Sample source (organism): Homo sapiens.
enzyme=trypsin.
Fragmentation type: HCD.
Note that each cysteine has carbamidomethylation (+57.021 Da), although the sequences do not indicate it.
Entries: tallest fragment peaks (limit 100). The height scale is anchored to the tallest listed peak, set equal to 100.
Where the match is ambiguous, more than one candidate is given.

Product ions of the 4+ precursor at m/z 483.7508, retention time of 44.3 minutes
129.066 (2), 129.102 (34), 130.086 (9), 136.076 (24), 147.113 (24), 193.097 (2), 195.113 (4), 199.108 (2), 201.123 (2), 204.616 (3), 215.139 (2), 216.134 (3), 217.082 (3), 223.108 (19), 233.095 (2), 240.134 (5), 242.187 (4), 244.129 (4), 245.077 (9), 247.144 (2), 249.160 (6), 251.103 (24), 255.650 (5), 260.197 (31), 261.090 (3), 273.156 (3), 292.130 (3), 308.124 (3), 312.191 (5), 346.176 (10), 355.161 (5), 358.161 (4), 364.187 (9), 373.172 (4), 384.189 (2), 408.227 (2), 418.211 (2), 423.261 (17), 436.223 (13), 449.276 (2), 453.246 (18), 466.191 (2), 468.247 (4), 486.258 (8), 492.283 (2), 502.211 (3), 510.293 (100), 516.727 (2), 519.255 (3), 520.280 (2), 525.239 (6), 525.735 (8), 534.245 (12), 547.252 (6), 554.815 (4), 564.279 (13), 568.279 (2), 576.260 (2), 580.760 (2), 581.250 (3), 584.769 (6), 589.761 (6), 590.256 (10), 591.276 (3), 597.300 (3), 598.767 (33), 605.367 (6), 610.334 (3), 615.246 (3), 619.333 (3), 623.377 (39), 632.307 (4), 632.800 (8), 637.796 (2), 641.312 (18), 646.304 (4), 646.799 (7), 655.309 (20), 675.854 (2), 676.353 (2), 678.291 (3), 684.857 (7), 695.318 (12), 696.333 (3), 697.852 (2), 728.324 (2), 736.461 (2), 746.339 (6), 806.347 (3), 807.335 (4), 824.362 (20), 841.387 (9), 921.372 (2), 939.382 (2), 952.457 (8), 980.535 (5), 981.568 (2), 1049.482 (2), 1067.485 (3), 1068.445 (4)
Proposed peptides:
1. KSGYQMEKDELLSYIK - firm, 99%
PTMs: none
Elemental formula: C86H138N20O28S
Theoretical neutral mass: 1930.9710 Da
Precursor error: +1.6 ppm
Cleavages seen: 14 of 15
Taxon: Homo sapiens
Measured neutral mass: 1930.974 Da
Order not fixed by the main ion series: K1-S2
Explained peaks: y1 at 147.113; y2 at 260.197; y3 at 423.261; y4 at 510.293; y4++ at 255.650; y5 at 623.377; y5++ at 312.191; y6 at 736.461; y8 at 980.535; y9++ at 554.815; y10++ at 619.333; y11++ at 684.857; b2 at 216.134; b3 at 273.156; b4 at 436.223; b5 at 564.279; b6 at 695.318; b7 at 824.362; b8 at 952.457; b9 at 1067.485; b9++ at 534.245; b10++ at 598.767; b11++ at 655.309; y1-H2O at 129.102; y1-NH3 at 130.086; y2-H2O at 242.187; y4-H2O at 492.283; y5-H2O at 605.367; y10-H2O++ at 610.334; y11-H2O++ at 675.854; b2-NH3 at 199.108; b4-H2O at 418.211; b5-NH3 at 547.252; b6-NH3 at 678.291; b7-H2O at 806.347; b7-NH3 at 807.335; b9-H2O at 1049.482; b9-H2O++ at 525.239; b9-NH3++ at 525.735; b10-H2O++ at 589.761; b10-NH3++ at 590.256; b11-H2O++ at 646.304; b11-NH3++ at 646.799; a4 at 408.227; int(LS) at 201.123; int(DE-CO) at 217.082; int(SY-CO) at 223.108; int(ME-CO) at 233.095; int(KD) at 244.129; int(DE) at 245.077; int(SY) at 251.103; int(ME) at 261.090; int(YQ) at 292.130; int(SGY) at 308.124; int(LSY-H2O) at 346.176; int(EKD-H2O) at 355.161; int(DEL) at 358.161; int(LSY) at 364.187; int(EKD) at 373.172; int(KDEL) at 486.258; int(EKDE) at 502.211; imm(Y) at 136.076; y11-H2O++ M+1 at 676.353